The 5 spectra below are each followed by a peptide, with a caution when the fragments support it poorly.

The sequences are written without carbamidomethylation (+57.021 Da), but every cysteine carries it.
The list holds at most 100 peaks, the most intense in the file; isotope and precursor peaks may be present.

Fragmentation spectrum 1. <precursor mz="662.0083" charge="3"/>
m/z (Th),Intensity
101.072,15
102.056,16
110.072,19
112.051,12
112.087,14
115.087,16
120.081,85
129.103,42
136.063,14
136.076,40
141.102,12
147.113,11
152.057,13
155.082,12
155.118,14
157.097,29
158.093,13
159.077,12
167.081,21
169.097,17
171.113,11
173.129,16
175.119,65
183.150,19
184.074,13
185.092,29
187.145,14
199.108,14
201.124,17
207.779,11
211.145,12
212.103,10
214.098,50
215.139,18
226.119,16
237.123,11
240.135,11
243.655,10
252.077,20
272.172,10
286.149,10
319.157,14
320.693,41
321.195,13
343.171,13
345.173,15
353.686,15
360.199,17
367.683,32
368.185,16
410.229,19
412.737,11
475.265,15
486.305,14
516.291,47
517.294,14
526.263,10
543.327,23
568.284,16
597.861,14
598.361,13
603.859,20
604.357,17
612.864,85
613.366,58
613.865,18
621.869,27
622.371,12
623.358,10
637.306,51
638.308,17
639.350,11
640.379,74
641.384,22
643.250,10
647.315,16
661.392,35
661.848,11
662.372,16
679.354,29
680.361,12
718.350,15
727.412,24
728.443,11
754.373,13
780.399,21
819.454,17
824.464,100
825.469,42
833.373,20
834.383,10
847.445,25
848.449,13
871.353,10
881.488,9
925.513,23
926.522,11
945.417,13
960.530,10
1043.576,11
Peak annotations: -
Candidate: unassigned

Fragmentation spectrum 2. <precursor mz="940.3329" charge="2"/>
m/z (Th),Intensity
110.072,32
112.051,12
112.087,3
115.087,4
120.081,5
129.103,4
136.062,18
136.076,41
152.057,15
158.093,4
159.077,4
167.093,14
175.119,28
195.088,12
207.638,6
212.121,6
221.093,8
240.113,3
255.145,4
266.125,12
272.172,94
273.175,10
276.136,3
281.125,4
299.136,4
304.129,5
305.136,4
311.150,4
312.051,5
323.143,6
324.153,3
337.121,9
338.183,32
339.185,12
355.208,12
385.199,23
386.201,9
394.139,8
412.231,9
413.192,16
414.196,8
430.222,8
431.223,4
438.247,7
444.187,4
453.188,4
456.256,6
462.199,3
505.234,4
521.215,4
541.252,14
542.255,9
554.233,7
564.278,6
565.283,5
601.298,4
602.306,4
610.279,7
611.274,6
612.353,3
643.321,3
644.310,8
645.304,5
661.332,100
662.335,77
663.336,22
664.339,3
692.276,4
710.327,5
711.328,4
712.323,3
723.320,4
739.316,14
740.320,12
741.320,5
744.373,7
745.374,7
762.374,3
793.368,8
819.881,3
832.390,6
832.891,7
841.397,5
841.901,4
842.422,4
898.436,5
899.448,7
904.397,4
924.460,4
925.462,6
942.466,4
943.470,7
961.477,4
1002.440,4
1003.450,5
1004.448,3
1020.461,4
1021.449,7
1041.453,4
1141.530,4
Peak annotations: -
Candidate: not identified

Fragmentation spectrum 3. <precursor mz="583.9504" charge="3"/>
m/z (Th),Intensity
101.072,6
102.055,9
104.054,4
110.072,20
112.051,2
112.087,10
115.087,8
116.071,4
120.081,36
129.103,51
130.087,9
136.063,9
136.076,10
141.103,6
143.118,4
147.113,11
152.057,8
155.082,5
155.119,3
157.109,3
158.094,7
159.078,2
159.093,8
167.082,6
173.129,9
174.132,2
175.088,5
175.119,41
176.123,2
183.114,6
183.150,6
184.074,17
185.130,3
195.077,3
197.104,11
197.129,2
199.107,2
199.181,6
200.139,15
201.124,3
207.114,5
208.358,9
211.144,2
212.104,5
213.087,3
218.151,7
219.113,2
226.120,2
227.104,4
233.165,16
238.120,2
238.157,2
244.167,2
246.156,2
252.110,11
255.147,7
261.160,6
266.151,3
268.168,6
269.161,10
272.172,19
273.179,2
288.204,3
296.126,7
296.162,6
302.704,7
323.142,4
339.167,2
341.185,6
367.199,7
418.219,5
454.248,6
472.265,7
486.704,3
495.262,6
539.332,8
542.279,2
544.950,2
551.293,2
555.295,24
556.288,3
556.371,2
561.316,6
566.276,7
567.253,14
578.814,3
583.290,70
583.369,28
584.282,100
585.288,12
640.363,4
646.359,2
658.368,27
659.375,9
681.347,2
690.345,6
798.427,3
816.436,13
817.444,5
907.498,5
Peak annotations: -
Candidate: none found

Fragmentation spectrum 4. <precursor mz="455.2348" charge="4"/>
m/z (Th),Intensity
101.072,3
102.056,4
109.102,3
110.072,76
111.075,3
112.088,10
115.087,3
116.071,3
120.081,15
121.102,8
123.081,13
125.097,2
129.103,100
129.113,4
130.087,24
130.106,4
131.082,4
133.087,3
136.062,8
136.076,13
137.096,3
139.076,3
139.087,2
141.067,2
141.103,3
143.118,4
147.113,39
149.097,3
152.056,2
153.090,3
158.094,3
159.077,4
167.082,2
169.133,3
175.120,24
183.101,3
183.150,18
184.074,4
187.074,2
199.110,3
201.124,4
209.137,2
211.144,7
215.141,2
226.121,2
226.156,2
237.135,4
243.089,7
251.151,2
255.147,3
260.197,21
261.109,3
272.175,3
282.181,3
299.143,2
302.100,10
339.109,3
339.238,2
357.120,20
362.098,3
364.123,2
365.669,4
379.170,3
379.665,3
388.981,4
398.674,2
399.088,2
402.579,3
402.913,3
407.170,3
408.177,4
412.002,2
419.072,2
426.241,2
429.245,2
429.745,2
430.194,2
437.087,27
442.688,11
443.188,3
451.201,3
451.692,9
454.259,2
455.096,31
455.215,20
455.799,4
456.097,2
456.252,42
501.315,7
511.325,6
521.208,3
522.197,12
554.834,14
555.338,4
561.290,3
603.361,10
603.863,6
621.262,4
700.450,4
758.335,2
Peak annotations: -
Candidate: none found

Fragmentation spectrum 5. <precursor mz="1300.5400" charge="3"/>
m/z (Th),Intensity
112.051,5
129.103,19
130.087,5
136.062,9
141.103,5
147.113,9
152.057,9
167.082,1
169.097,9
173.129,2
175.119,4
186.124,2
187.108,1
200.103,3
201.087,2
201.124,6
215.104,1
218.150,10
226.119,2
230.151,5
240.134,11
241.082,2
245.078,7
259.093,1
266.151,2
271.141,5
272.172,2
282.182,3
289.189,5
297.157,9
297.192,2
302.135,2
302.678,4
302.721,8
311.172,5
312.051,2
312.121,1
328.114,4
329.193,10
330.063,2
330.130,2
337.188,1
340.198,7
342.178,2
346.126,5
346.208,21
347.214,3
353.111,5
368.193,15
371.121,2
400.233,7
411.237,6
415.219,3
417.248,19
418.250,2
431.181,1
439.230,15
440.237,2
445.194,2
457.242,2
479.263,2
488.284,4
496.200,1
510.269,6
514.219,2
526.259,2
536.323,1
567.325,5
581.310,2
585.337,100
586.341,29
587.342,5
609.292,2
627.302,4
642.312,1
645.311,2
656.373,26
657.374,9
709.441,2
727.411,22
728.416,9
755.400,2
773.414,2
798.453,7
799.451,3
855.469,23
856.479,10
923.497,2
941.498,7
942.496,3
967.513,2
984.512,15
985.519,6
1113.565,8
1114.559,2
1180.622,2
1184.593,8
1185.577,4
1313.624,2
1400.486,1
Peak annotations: -
Candidate: no reliable match

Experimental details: This sample is of Neurospora crassa origin. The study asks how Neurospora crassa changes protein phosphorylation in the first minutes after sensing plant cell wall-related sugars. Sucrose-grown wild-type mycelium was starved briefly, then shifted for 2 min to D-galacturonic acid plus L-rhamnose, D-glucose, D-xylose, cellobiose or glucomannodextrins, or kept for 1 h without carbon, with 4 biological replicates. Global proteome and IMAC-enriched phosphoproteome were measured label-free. Protein digestion was performed with trypsin. Acquisition was done on Q Exactive.